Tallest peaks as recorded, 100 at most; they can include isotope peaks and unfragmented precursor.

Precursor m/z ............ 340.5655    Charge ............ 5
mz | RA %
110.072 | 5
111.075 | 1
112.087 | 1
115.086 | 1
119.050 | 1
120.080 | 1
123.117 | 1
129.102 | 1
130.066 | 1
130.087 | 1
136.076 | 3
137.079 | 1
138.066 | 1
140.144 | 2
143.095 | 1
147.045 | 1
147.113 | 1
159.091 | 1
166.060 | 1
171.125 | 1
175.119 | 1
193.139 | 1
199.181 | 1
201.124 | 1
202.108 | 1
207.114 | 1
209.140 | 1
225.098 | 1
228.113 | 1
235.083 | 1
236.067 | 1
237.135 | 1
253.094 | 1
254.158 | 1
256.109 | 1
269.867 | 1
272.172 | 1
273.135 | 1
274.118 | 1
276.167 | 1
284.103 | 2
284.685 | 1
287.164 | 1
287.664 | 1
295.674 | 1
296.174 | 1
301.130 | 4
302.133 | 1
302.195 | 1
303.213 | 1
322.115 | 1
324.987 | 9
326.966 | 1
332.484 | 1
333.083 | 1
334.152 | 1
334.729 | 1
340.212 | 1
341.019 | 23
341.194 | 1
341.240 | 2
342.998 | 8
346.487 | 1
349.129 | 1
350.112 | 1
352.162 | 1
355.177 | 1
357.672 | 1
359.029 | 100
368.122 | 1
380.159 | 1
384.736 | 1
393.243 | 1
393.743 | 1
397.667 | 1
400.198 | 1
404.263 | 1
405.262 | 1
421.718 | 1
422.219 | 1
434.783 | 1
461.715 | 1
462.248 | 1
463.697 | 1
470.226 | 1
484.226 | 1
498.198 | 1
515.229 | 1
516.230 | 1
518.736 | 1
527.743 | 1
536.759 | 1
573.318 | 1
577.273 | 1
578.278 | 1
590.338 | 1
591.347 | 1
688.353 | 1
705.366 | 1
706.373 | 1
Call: YHVDINDHDWTRK [high]
PTMs: none
Precursor error: +0.1 ppm
Explained intensity: 14%
Species: Homo sapiens
Precursor neutral mass: 1697.791 Da
Cleavage: one end was not made by the enzyme
Order taken from the database: Y1-H2, I5-D7
Annotation:
* 110.072 = H immonium
* 111.075 = H immonium+i
* 112.087 = R-17 immonium
* 129.102 = y1-18
* 130.087 = y1-17
* 136.076 = Y immonium
* 137.079 = Y immonium+i
* 147.113 = y1
* 159.091 = W immonium
* 273.135 = a2
* 287.164 = y4-17^2
* 287.664 = y4-17^2+i
* 295.674 = y4^2
* 296.174 = y4^2+i
* 301.130 = b2
* 302.133 = b2+i
* 303.213 = y2
* 400.198 = b3
* 404.263 = y3
* 421.718 = y6^2
* 422.219 = y6^2+i
* 470.226 = y7-18^2
* 515.229 = b4
* 516.230 = b4+i
* 527.743 = y8-17^2
* 573.318 = y4-17
* 590.338 = y4
* 591.347 = y4+i
* 688.353 = y5-17
* 705.366 = y5
* 706.373 = y5+i

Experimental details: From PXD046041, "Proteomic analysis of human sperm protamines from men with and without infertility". The biological source of the sample is Homo sapiens. The sample: material: sperm; extract: acid-extracted protamines, gel bands of protamine 1 and 2. Peptides were produced with trypsin as the protease. Instrument | Orbitrap Fusion Lumos.